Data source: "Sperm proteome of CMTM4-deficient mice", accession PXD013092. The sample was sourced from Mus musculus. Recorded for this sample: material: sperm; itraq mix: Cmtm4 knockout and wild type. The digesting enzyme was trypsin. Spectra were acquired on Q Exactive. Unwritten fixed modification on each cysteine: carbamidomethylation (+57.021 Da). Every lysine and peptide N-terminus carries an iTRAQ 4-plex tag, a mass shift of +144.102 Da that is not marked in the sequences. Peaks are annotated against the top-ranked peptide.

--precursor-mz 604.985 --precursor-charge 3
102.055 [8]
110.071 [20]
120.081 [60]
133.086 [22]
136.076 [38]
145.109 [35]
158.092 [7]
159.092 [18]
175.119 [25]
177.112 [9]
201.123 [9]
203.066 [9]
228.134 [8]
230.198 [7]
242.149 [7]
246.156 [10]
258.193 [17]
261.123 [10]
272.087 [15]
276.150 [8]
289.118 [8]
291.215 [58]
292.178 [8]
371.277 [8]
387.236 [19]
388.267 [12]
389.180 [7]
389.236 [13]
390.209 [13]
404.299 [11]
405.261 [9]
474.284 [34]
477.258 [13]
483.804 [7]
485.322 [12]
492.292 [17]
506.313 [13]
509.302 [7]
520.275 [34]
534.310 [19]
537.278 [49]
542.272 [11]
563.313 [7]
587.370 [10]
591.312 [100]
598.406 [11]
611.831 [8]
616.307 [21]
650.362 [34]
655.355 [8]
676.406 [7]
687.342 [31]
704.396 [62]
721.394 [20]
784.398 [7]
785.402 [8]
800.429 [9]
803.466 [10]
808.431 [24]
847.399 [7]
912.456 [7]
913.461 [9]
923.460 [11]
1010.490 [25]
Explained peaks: y1 +R (175.119) | y3 +NT (390.209) | y4 +F (537.278) | y5 +L (650.362) | y6 +A (721.394) | y7 +S (808.431) | y8 +D (923.460) | y9 +S (1010.490) | y11++ +LV (611.831) | b1 +M (276.150) | b2 +L (389.236) | b3 +M (520.275) | b4 +A (591.312) | b5 +L (704.396) | b6 +V (803.466) | y1-NH3 (158.092) | a4 (563.313) | a5 (676.406) | int. SD (203.066) | immonium F (120.081) | tag ion (145.109)
Peptide candidates:
* MLMALVSDSALFNTR (0.99)
Mods: only the fixed ones
Formula: C76[13C]3H133N20[15N]O23S2
Theoretical neutral mass: 1811.9396 Da
Share of listed intensity explained: 49%
Protein: Cytosolic phospholipase A2 (Pla2g4a, P47713)
Measured neutral mass: 1811.933 Da
Stretches of unproven order: N13-T14